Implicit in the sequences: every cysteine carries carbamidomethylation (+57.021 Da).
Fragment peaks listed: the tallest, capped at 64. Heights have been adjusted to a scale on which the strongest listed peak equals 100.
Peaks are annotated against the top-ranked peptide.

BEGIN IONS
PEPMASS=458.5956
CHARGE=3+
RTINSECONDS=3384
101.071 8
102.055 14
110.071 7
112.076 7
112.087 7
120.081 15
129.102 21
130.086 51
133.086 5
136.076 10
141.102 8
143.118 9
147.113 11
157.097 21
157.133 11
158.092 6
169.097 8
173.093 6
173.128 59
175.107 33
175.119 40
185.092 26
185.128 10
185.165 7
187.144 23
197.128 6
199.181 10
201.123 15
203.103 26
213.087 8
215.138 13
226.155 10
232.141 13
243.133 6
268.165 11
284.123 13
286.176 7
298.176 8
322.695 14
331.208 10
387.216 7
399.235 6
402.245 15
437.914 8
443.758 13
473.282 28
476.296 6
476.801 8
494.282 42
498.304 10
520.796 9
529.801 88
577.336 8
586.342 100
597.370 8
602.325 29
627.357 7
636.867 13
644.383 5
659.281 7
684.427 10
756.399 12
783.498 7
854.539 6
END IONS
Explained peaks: 175.119 y1, 644.383 y5, 322.695 y5^2+, 387.216 y6^2+, 443.758 y7^2+, 494.282 y8^2+, 529.801 y9^2+, 586.342 y10^2+, 636.867 y11^2+, 203.103 b2, 158.092 y1-17, 627.357 y5-17, 756.399 y6-17, 520.796 y9-18^2+, 577.336 y10-18^2+, 185.092 b2-18, 298.176 b3-18, 175.107 a2, 157.133 int LA-28, 173.093 int AT, 185.128 int LA, 187.144 int TL-28, 197.128 int TL-18, 215.138 int TL, 243.133 int IE, 268.165 int TLA-18, 286.176 int TLA, 399.235 int ELR, 102.055 imm E, 112.087 imm R-17
Sequence: TTLATIEAELRR, 0.99
Modifications: none
Molecular formula: C58H104N18O20
Precursor mass error: -1.8 ppm
Share of listed intensity explained: 55%
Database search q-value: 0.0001
Stretches of unproven order: A8-R11
Probable co-eluting peptide: MDQAAAAIEAAVGR/3 at m/z 458.57, with 232.141 y2, 331.208 y3, 402.245 y4, 473.282 y5, 602.325 y6, 659.281 b7

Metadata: The sample originates from Moorella thermoacetica ATCC 39073. Recorded for this sample: strain: ATCC 39073; material: spores; treatment: sporulation at 55 °C; medium: meat liver agar; extract: total spore protein extract. Peptides were produced with trypsin as the protease. Fragmentation was carried out by HCD, with Exactive Plus as the instrument.